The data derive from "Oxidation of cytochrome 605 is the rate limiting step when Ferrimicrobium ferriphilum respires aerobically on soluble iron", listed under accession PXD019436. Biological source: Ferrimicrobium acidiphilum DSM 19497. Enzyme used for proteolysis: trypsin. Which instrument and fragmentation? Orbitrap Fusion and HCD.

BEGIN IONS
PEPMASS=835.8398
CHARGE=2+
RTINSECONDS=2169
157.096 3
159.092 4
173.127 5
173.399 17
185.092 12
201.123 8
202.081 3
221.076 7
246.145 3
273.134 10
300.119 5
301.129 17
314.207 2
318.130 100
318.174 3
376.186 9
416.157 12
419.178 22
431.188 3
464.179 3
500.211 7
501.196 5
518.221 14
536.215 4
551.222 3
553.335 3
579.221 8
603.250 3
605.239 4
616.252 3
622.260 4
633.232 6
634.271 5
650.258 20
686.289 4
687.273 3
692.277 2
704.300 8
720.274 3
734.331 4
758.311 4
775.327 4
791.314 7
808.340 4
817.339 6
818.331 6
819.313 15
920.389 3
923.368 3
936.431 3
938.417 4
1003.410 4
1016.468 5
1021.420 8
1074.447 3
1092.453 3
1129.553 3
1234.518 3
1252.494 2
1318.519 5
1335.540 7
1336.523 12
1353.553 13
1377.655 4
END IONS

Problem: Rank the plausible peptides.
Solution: NWDYAWSNSQTPSD - very strong, 99%

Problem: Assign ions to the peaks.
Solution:
* 157.096 = PS-CO internal
* 159.092 = imm(W)
* 185.092 = PS internal
* 202.081 = SN internal
* 221.076 = y2
* 273.134 = a2
* 300.119 = y3-H2O
* 301.129 = b2
* 318.130 = y3
* 416.157 = b3
* 419.178 = y4
* 431.188 = NSQT internal
* 536.215 = WDYA internal
* 551.222 = a4
* 579.221 = b4
* 616.252 = y6-H2O
* 622.260 = a5
* 633.232 = b5-NH3
* 634.271 = y6
* 650.258 = b5
* 817.339 = y8-H2O
* 818.331 = b6-H2O
* 819.313 = b6-NH3
* 923.368 = b7
* 1003.410 = y9-H2O
* 1021.420 = y9
* 1074.447 = y10-H2O
* 1092.453 = y10
* 1252.494 = b10
* 1335.540 = b11-H2O
* 1336.523 = b11-NH3
* 1353.553 = b11

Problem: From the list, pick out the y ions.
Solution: y2, y3, y4, y6, y9 and y10.

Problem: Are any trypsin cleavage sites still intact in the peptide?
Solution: There are none.

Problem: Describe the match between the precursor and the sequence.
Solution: The m/z should be 835.8395 in theory, so the error is +0.3 ppm.